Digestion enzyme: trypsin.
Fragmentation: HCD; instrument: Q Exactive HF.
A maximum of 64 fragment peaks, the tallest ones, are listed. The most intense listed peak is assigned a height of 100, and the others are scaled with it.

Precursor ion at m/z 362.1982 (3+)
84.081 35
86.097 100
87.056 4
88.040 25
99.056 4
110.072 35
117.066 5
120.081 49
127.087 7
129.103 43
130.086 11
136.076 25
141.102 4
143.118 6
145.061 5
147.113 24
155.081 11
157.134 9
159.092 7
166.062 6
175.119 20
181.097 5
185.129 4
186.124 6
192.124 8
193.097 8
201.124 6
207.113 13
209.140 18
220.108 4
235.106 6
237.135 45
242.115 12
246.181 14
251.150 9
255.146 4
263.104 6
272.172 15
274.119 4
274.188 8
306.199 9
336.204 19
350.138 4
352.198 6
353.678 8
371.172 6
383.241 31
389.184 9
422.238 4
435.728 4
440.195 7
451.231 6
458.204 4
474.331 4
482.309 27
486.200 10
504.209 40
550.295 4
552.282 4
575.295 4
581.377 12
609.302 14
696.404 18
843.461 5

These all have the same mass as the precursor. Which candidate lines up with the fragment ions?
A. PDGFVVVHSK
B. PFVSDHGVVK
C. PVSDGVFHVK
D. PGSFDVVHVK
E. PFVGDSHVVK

Option D. The b and y ions that match come to 1 for A, 2 for B, 4 for C, 12 for D and 3 for E.

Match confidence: 99%
Fragment ions: 147.113 -> y1 | 246.181 -> y2 | 383.241 -> y3 | 192.124 -> y3^2 | 482.309 -> y4 | 581.377 -> y5 | 696.404 -> y6 | 422.238 -> y7^2 | 155.081 -> b2 | 242.115 -> b3 | 389.184 -> b4 | 504.209 -> b5 | 129.103 -> y1-18 | 130.086 -> y1-17 | 371.172 -> b4-18 | 486.200 -> b5-18 | 127.087 -> a2 | 336.204 -> VVH internal | 350.138 -> SFD internal | 451.231 -> DVVH internal | 84.081 -> immonium K-17 | 88.040 -> immonium D | 110.072 -> immonium H | 120.081 -> immonium F